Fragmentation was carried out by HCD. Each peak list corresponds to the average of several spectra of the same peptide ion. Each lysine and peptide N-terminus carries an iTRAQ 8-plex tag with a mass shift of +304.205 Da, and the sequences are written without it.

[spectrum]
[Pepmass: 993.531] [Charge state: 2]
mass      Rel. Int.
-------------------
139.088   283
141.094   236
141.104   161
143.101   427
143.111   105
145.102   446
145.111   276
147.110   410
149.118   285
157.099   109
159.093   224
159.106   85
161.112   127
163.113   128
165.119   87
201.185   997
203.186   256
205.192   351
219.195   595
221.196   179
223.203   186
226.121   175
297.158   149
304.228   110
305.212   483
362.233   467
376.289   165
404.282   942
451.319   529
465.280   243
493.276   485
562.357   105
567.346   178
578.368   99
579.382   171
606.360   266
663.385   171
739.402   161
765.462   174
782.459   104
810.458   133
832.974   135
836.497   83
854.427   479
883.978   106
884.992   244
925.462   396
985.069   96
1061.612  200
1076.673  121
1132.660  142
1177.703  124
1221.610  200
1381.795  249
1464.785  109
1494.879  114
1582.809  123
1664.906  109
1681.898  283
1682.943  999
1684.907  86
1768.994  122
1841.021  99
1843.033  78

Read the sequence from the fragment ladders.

Given a precursor m/z of 993.531 and a charge of 2+, the neutral mass equals 1985.047 Da.

With water plus a proton (19.018) as the starting point, the y ladder from the C-terminus reads:
y1 451.319: +432.301 = K(+304.21)
y2 579.382: +128.063 = Q
y3 765.462: +186.080 = W
y4 836.497: +71.035 = A
y6 1061.612: +225.115 = possibly P + Q
y7 1132.660: +71.048 = A
y ion 1582.809: +450.149 = residues not identified by this step
What is left from the last y ion to MH+: 403.25 = V with the terminal +304.21

b series, N-terminal end first, starting from the mass of a proton (1.007):
b1 404.282: +403.275 = V with the terminal +304.21
b2 567.346: +163.064 = Y
b4 739.402: +172.056 = possibly D + G
b5 854.427: +115.025 = D
b6 925.462: +71.035 = A
b ion 1221.610: +296.148 = residues not identified by this step
Delta mass, final b ion to full peptide (MH+ minus water): 746.43 = residues not identified by this step

Together the steps give VY[gap 172.056]DA[gap 225.115]AWQK, with each open stretch written as its mass.

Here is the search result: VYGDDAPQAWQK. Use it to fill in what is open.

Gap 172.056 -> GD (172.048)
Gap 225.115 -> PQ (225.111)
Calculated mass 1985.047 Da; observed 1985.047 Da.

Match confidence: high, 99%
Interpreted peaks: y1 451.319, y2 579.382, y3 765.462, y4 836.497, y6 1061.612, y7 1132.660, y11 1582.809, b1 404.282, b2 567.346, b4 739.402, b5 854.427, b6 925.462, b9 1221.610, y2-NH3 562.357, b3-H2O 606.360, a1 376.289, int APQ 297.158, imm W 159.093, whole tag 305.212